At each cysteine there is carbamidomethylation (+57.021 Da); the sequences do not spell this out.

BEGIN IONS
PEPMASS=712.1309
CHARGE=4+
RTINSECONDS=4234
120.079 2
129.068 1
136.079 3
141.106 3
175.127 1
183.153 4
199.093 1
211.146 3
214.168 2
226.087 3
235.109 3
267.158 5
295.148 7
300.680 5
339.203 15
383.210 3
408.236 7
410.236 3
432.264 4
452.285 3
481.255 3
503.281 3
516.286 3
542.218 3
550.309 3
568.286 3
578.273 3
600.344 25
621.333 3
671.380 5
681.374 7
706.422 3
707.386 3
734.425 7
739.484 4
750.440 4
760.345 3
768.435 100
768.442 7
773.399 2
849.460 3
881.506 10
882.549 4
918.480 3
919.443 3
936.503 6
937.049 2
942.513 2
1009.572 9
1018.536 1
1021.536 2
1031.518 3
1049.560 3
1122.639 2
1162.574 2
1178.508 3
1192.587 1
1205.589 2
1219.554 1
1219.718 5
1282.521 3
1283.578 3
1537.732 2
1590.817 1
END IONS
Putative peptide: FFIVNIDSLSSSSSAAPIQIPAPASVAR
Assignment confidence: 90%
Runners-up: none close
PTMs: none
Chemical formula: C128H205N33O40
Theoretical neutral mass: 2844.5022 Da
Bond coverage: 13 of 27
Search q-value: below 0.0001
Neutral mass: 2844.494 Da
Stretches of unproven order: V4-N5, S8-L9, S10-A16, P17-I18, P23-A24, S25-R28
Fragment ions:
- 120.079: immonium F
- 211.146: internal PI
- 295.148: b2
- 300.680: y6++
- 339.203: internal PIQ
- 408.236: b3
- 410.236: internal APIQ
- 432.264: y4
- 452.285: internal PIQI
- 600.344: y6
- 621.333: b5
- 671.380: y7
- 734.425: b6
- 750.440: y8-H2O
- 768.435: y8
- 849.460: b7
- 881.506: y9
- 918.480: b8-H2O
- 919.443: b8-NH3
- 1009.572: y10
- 1049.560: b9
- 1219.718: y12
- 1537.732: b15-H2O

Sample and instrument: Digested with trypsin.